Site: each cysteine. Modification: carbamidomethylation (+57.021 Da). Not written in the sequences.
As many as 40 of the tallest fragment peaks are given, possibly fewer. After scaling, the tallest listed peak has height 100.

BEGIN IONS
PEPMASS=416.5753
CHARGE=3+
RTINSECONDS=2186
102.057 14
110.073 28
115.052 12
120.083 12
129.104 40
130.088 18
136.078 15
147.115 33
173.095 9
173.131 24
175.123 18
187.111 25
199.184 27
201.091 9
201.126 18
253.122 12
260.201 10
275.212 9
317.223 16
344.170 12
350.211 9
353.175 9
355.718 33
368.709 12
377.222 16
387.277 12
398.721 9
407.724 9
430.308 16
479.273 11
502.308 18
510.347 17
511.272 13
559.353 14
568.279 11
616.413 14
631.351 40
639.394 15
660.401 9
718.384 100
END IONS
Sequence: LIM[Oxidation]EEVELKK - 0.90
Modifications: oxidation on M3
Chemical formula: C55H98N12O18S
Intensity explained: 15%
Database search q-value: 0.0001
Neutral mass: 1246.704 Da
Interpreted peaks: 130.088 = y1-NH3, 147.115 = y1, 199.184 = a2, 275.212 = y2, 511.272 = y8^2, 616.413 = y5

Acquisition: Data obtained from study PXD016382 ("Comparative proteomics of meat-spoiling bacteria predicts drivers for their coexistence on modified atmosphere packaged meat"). Sample details: material: bacterial cells; medium: meat simulation medium; time: exponential growth phase. Peptides were generated by digestion with trypsin. Measured on Q Exactive HF-X (HCD).